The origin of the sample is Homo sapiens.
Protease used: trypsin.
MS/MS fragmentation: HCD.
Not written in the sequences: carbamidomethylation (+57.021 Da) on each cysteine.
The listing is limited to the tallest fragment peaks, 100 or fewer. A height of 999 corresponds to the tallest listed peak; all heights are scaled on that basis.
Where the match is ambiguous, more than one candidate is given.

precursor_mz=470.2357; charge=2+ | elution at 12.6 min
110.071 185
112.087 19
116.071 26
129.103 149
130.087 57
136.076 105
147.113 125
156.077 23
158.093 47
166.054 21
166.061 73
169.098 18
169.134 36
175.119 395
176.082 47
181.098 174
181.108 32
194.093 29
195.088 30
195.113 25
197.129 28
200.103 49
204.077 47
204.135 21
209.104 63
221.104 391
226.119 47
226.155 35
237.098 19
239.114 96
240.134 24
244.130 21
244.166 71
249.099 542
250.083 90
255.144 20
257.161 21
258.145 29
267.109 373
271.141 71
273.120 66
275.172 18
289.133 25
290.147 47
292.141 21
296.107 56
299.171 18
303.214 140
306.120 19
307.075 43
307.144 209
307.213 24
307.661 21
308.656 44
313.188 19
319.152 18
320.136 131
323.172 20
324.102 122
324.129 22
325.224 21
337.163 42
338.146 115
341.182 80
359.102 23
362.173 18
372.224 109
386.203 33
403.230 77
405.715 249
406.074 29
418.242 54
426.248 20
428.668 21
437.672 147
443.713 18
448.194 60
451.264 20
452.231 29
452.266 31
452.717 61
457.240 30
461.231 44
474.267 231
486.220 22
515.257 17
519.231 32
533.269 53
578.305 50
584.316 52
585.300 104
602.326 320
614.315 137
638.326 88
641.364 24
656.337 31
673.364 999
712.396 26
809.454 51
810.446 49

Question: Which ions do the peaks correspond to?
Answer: 175.119 y1, 290.147 y2, 403.230 y3, 474.267 y4, 602.326 y5, 673.364 y6, 405.715 y7++, 267.109 b2, 338.146 b3, 158.093 y1-NH3, 273.120 y2-NH3, 386.203 y3-NH3, 457.240 y4-NH3, 584.316 y5-H2O, 585.300 y5-NH3, 656.337 y6-NH3, 249.099 b2-H2O, 320.136 b3-H2O, 448.194 b4-H2O, 519.231 b5-H2O, 239.114 a2, 461.231 prec-H2O++, 181.108 int HA-CO, 200.103 int AQ, 209.104 int HA, 271.141 int AQA, 313.188 int QAL, 337.163 int HAQ, 110.071 immonium H, 112.087 immonium R-NH3

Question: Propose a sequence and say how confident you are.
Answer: EHAQALDR (very high)

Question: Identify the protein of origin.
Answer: Retina and anterior neural fold homeobox protein 2 (RAX2, Q96IS3), residues 172 to 179.

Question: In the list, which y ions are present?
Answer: y1, y2, y3, y4, y5, y6 and y7.

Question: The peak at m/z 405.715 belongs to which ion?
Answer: The m/z 405.715 peak is y7++, meaning the last 7 residues (HAQALDR), charge 2+.

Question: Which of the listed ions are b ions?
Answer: b2 and b3.